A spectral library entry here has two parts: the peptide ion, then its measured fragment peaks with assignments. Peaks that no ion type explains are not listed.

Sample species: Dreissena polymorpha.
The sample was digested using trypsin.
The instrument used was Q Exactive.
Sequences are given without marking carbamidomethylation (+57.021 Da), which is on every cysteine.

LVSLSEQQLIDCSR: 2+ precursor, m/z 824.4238
173.128 30 internal-SL-CO
175.119 26 y1
185.165 87 a2
187.107 5 internal-VS
201.123 22 internal-SL
213.160 62 b2
217.082 10 internal-SE
242.150 6 internal-QL
257.123 6 internal-QQ
262.149 13 y2
270.145 10 internal-SLS-H2O
282.181 51 b3-H2O
288.156 11 internal-SLS
300.192 42 b3
345.140 8 internal-SEQ
395.263 9 b4-H2O
422.181 59 y3
537.208 67 y4
650.292 49 y5
763.377 52 y6
873.422 9 y7-H2O
874.410 20 y7-NH3
891.435 36 y7
1001.484 7 y8-H2O
1002.467 24 y8-NH3
1019.495 42 y8
1130.528 9 y9-H2O
1148.536 37 y9
1217.551 9 y10-H2O
1235.566 100 y10
1348.650 18 y11
1435.686 62 y12
Confidence in the match: 99%